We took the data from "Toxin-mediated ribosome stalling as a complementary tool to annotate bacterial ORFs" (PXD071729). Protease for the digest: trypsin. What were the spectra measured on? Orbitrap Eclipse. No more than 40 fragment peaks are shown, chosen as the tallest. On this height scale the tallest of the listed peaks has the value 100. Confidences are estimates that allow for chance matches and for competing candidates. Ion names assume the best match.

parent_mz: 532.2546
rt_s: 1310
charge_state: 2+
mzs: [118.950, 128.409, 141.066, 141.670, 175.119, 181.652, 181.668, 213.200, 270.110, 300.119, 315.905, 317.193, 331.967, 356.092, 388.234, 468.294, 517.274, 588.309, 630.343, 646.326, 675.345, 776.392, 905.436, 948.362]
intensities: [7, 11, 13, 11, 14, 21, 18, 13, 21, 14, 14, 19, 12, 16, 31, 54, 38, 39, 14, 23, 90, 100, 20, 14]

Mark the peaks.
y8 = 776.39 | y7 = 675.35 | y6 = 588.31 | y5 = 517.27 | y4 = 388.23 | b3-18 = 270.11 | y9 = 905.44 | y3 = 317.19 | y1 = 175.12 | b2-18 = 141.07

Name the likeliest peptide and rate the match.
ASETSAEAAAR
Conf.: 99%

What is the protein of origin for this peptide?
Uncharacterized PPE family protein PPE3 (PPE3, P9WI45), residues 80 to 90.

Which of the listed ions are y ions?
y1, y3, y4, y5, y6, y7, y8 and y9.

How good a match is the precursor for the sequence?
m/z (calc) = 532.2544; error = +0.5 ppm.

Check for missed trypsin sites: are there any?
No, none.